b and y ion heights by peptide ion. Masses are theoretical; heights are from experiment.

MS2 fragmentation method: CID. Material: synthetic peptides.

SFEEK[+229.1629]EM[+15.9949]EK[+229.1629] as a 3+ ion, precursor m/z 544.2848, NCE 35
235.108	18	b2
326.681	29	y3++
364.150	21	b3
376.276	82	y1
391.202	18	y4++
425.729	26	b5++
490.250	47	b6++
493.193	9	b4
505.318	97	y2
563.768	62	b7++
569.831	88	y5++
628.289	62	b8++
634.352	100	y6++
652.354	32	y3
698.873	62	y7++
781.396	24	y4
850.451	15	b5
979.493	6	b6

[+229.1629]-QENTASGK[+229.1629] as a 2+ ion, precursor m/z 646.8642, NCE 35
346.711	2	y5++
358.229	59	b1
376.276	35	y1
433.297	49	y2
468.253	5	y7++
487.271	80	b2
520.329	71	y3
591.366	80	y4
601.314	68	b3
692.414	54	y5
702.362	65	b4
773.399	39	b5
806.457	100	y6
860.431	18	b6
917.453	23	b7
935.500	90	y7

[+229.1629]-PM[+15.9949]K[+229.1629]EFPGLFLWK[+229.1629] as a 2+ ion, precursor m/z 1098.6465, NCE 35
376.276	56	y1
474.258	6	b2
496.810	6	y6++
562.355	89	y2
602.844	8	b6++
631.354	3	b7++
675.439	48	y3
683.392	3	y9++
761.431	29	b9++
817.973	38	b10++
822.508	64	y4
831.516	20	b3
862.021	9	y10++
911.012	12	b11++
935.592	6	y5
960.559	62	b4
992.613	24	y6
1107.627	39	b5
1204.680	3	b6
1236.734	100	y8
1261.702	8	b7
1365.777	39	y9
1374.786	30	b8
1521.854	27	b9
1634.938	59	b10
1723.035	9	y10
1821.017	47	b11
1870.070	2	y11

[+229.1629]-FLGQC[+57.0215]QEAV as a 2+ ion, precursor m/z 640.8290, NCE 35
377.239	28	b1
446.225	6	y4
490.323	33	b2
547.344	100	b3
606.255	33	y5
675.403	56	b4
791.335	17	y7
835.433	44	b5
904.419	17	y8
963.492	22	b6
1092.535	33	b7
1163.572	11	b8

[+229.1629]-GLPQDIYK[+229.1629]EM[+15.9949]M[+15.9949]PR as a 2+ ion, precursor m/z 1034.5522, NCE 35
400.276	25	b2
740.414	100	b5
834.918	17	y11++
853.498	8	b6
891.460	8	y12++
947.496	8	b12++
1016.561	17	b7
1328.690	33	y8
1502.862	17	b9
1668.829	17	y11

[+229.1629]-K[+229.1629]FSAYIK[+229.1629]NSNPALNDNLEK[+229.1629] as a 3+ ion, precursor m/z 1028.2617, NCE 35
376.276	22	y1
505.318	10	y2
528.318	4	b5++
587.428	12	b1
618.402	8	y3
621.848	2	y9++
732.445	65	y4
734.497	12	b2
763.489	27	b7++
820.511	37	b8++
821.529	6	b3
847.472	14	y5
864.027	27	b9++
892.566	6	b4
921.048	98	b10++
958.036	16	y13++
961.515	27	y6
969.574	24	b11++
1005.093	27	b12++
1014.578	4	y14++
1055.629	10	b5
1061.635	31	b13++
1074.599	20	y7
1096.110	8	y15++
1118.656	12	b14++
1131.628	6	y16++
1145.636	8	y8
1168.713	20	b6
1175.144	14	y17++
1176.170	100	b15++
1233.191	4	b16++
1242.689	49	y9
1248.679	16	y18++
1289.733	8	b17++
1354.255	41	b18++
1356.732	10	y10
1443.764	6	y11
1525.971	4	b7
1557.807	10	y12
1640.014	2	b8
1727.046	2	b9
1841.089	10	b10

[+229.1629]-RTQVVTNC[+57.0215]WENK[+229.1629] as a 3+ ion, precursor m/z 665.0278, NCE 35
244.163	4	b2++
308.192	5	b3++
357.727	9	b4++
376.276	48	y1
386.271	3	b1
403.224	2	y4++
407.261	13	b5++
457.785	12	b6++
483.239	5	y5++
487.319	9	b2
490.319	75	y2
514.806	25	b7++
540.261	8	y6++
590.785	8	y7++
594.821	61	b8++
615.378	14	b3
619.361	100	y3
640.319	9	y8++
687.861	17	b9++
714.446	8	b4
752.382	84	b10++
753.882	22	y10++
804.406	3	y11++
805.441	35	y4
809.404	44	b11++
813.514	18	b5
914.562	8	b6
965.471	11	y5
1028.605	16	b7
1079.514	5	y6
1180.562	6	y7
1188.636	6	b8
1374.715	2	b9
1503.758	1	b10
1506.757	2	y10

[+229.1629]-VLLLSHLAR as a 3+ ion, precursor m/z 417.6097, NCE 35
175.119	7	y1
246.156	23	y2
248.653	54	y4++
292.169	50	y5++
329.239	4	b1
348.711	19	y6++
359.240	76	y3
442.323	33	b2
446.795	20	b6++
461.795	2	y8++
496.299	51	y4
503.337	13	b7++
538.855	6	b8++
555.407	100	b3
583.331	69	y5
668.491	40	b4
696.415	8	y6
755.523	26	b5

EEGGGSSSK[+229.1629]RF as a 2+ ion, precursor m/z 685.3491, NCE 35
259.092	2	b2
322.187	3	y2
373.135	2	b4
427.258	3	y5++
430.157	2	b5
470.774	2	y6++
499.285	6	y7++
524.759	3	b9++
527.796	6	y8++
556.307	100	y9++
602.810	52	b10++
604.221	5	b7
620.828	86	y10++
766.477	2	y4
853.509	3	y5
997.563	1	y7
1048.511	2	b9
1054.584	1	y8
1111.606	3	y9

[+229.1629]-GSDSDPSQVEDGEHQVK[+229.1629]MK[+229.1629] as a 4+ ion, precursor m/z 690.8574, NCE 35
287.192	2	b1
374.224	3	b2
376.276	10	y1
410.258	12	y6+++
432.791	22	y3++
472.280	35	y8+++
482.325	23	y4++
489.251	38	b3
507.316	8	y2
510.622	17	y9+++
546.354	33	y5++
553.636	10	y10+++
576.283	17	b4
586.659	20	y11+++
614.884	18	y6++
629.345	12	y12+++
658.356	30	y13+++
679.405	23	y7++
707.916	55	y8++
729.049	2	y15+++
752.038	7	b17+++
758.060	7	y16+++
765.429	53	y9++
788.362	3	b6
796.402	5	y17+++
825.413	2	y18+++
829.950	100	y10++
835.361	8	b14++
864.574	5	y3
875.394	10	b7
879.485	62	y11++
899.390	10	b15++
943.514	12	y12++
948.924	12	b16++
963.643	3	y4
987.030	10	y13++
1003.453	15	b8
1035.556	3	y14++
1102.521	3	b9
1231.564	3	b10
1346.591	7	b11

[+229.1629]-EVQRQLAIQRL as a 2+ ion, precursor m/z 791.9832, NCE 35
359.213	6	b1
416.262	2	y3
458.281	4	b2
492.295	2	b6++
527.814	5	b7++
529.346	3	y4
563.346	2	y9++
584.356	4	b8++
586.340	4	b3
600.383	4	y5
612.880	42	y10++
648.385	11	b9++
713.467	18	y6
726.436	100	b10++
742.441	8	b4
841.525	9	y7
870.500	2	b5
983.584	3	b6
997.627	1	y8
1054.621	4	b7
1167.705	5	b8
1224.754	2	y10
1295.763	6	b9